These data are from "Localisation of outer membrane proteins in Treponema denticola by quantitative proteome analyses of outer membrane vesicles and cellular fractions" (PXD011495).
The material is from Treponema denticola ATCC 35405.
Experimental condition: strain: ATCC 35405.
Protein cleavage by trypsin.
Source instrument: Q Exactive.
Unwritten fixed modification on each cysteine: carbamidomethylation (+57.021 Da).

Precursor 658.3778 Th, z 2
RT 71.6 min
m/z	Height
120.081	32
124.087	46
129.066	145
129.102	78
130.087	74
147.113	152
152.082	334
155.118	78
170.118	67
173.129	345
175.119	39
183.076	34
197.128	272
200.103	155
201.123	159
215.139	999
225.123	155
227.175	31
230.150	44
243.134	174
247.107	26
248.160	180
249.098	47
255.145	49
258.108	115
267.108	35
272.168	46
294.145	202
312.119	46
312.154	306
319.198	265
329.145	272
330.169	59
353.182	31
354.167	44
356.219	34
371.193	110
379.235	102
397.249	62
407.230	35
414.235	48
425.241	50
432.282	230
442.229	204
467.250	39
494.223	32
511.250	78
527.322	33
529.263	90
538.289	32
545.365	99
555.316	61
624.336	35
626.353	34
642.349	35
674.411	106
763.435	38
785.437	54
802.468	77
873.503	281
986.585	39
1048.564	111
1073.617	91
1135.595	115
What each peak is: 147.113 y1, 248.160 y2, 319.198 y3, 432.282 y4, 545.365 y5, 674.411 y6, 802.468 y7, 873.503 y8, 986.585 y9, 1073.617 y10, 243.134 b2, 330.169 b3, 642.349 b6, 129.102 y1-H2O, 130.087 y1-NH3, 230.150 y2-H2O, 785.437 y7-NH3, 225.123 b2-H2O, 312.154 b3-H2O, 425.241 b4-H2O, 624.336 b6-H2O, 215.139 a2, 173.129 IS-CO internal, 200.103 AQ internal, 201.123 IS internal, 227.175 II internal, 258.108 QE internal, 329.145 AQE internal, 353.182 QEI-H2O internal, 356.219 EII internal, 371.193 QEI internal, 442.229 IAQE internal
Ranked matches: {"EISIAQEIIATK": 0.99}
PTMs: none; Molecular formula: C58H102N14O20; Theoretical neutral mass: 1314.7395 Da; Intensity explained: 67%; Backbone bonds with an ion: 10 of 11; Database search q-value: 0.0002; Organism: Treponema denticola; Order taken from the database: E1-I2